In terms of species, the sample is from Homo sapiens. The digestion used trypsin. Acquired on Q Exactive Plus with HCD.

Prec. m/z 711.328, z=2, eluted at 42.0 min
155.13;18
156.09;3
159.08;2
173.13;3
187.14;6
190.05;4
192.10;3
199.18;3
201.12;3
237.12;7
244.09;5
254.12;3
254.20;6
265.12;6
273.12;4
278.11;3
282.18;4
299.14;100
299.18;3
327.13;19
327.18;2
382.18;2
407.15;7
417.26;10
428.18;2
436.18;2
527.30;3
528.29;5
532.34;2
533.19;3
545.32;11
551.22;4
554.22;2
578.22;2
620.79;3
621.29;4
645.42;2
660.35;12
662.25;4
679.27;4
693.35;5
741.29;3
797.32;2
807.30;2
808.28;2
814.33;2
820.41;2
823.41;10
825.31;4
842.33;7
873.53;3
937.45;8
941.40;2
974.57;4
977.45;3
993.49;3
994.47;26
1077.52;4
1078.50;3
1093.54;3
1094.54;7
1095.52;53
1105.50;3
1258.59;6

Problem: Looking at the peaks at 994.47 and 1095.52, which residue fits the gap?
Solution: The two peaks differ by 101.05; this matches threonine (T), residue mass 101.05.

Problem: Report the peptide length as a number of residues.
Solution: The peptide is 11 residues long.

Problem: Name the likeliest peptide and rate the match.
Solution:
#1 YYTGNYDQYVK[+8.0142] 0.99

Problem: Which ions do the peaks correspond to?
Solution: 155.13 = y1, 159.08 = int TG, 237.12 = int YT-CO, 244.09 = int DQ, 254.20 = y2, 265.12 = int YT, 273.12 = int TGN, 278.11 = int NY, 299.14 = a2, 327.13 = b2, 417.26 = y3, 428.18 = b3, 436.18 = int YTGN, 527.30 = y4-H2O, 528.29 = y4-NH3, 545.32 = y4, 620.79 = y10-H2O^2+, 621.29 = y10-H2O^2+ M+1, 660.35 = y5, 823.41 = y6, 937.45 = y7, 977.45 = y8-NH3, 994.47 = y8, 1077.52 = y9-H2O, 1078.50 = y9-NH3, 1095.52 = y9, 1258.59 = y10

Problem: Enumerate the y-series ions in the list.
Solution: y1, y2, y3, y4, y5, y6, y7, y8, y9 and y10.

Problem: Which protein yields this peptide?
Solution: ATP-binding cassette sub-family F member 2 (ABCF2, Q9UG63), residues 305 to 315.

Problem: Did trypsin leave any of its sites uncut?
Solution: Zero.

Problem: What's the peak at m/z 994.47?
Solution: m/z 994.47 = y8; the last 8 residues (GNYDQYVK), charge 1+.